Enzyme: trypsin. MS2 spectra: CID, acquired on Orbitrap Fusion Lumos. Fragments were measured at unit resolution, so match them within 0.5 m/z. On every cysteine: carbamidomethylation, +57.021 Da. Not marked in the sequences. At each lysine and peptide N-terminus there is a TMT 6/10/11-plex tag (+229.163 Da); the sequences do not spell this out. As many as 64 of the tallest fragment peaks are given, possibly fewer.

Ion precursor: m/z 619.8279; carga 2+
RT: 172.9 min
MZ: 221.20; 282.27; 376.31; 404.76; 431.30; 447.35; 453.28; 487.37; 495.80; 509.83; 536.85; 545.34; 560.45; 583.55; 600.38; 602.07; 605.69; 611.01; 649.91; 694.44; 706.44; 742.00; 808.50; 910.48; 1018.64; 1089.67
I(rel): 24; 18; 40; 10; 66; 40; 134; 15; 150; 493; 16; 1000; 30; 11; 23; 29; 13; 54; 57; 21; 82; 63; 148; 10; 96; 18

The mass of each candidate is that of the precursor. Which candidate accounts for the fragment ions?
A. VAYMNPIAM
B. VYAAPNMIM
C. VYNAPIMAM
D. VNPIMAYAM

Result: A, VAYMNPIAM.

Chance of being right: 0.99
Fragment ions:
| m/z | ion |
|---|---|
| 221.20 | y2 |
| 431.30 | y4 |
| 545.34 | y5 |
| 910.48 | y8 |
| 694.44 | b4 |
| 808.50 | b5 |
| 1018.64 | b7 |
| 1089.67 | b8 |
| 611.01 | parent-H2O²⁺ |